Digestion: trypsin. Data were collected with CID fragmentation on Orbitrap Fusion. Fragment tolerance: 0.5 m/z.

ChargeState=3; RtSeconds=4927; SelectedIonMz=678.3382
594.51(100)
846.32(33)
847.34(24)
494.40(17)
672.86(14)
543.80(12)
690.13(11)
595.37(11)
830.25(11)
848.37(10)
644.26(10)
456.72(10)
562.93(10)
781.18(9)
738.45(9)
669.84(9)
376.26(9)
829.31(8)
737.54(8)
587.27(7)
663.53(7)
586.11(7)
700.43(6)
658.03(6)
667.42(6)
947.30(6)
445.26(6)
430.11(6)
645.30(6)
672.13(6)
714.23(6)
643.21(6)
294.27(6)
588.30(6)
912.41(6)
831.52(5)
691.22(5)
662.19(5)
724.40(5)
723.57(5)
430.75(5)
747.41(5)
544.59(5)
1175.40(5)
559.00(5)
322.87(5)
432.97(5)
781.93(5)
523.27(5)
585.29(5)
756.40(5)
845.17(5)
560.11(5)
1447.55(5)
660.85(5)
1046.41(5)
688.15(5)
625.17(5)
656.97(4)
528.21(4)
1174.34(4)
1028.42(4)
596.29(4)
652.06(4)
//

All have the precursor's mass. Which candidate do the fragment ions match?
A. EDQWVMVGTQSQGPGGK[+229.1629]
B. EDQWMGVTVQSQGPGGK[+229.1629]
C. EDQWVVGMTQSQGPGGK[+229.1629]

Option B.

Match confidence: firm, 99%
Ion assignments:
mz,ion
594.51,y10++
846.32,b7
494.40,y8++
543.80,y9++
690.13,b5
644.26,y5
376.26,y1
829.31,b16++ or b7-NH3
737.54,y13++
587.27,y4
947.30,b8
294.27,y4++
691.22,b5 iso1
559.00,b4
1046.41,b9
1174.34,b10
1028.42,b9-H2O